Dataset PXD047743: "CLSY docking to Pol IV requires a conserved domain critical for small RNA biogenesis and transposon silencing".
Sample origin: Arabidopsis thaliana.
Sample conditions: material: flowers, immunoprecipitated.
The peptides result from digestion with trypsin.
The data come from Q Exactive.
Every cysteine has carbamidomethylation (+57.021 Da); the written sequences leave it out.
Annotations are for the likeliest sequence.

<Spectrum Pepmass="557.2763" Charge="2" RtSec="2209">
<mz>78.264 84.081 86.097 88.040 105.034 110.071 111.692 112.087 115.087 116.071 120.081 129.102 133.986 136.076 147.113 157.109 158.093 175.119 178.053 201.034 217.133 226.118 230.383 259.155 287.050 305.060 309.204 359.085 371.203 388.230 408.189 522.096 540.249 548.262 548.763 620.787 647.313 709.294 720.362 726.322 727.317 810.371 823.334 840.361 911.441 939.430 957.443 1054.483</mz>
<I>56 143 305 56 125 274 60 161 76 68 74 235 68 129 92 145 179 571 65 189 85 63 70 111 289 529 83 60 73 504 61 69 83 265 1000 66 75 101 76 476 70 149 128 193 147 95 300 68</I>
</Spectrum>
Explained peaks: [(175.119, "y1 +R"), (388.230, "y3 +NV"), (647.313, "y6 +SGD"), (810.371, "y7 +Y"), (957.443, "y8 +F"), (726.322, "b6"), (840.361, "b7 +N"), (939.430, "b8 +V"), (157.109, "y1-H2O"), (158.093, "y1-NH3"), (371.203, "y3-NH3"), (709.294, "b6-NH3"), (823.334, "b7-NH3"), (911.441, "a8"), (548.763, "prec-NH3(2+)"), (88.040, "immonium D"), (112.087, "immonium R-NH3"), (120.081, "immonium F"), (136.076, "immonium Y")]
First choice: RFYSGDNVR
Estimated probability: 0.99
Other candidates: none
Formula: C48H72N16O15
Precursor mass error: +1.6 ppm
Bonds covered: 6 of 8
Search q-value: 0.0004
Observed mass: 1112.538 Da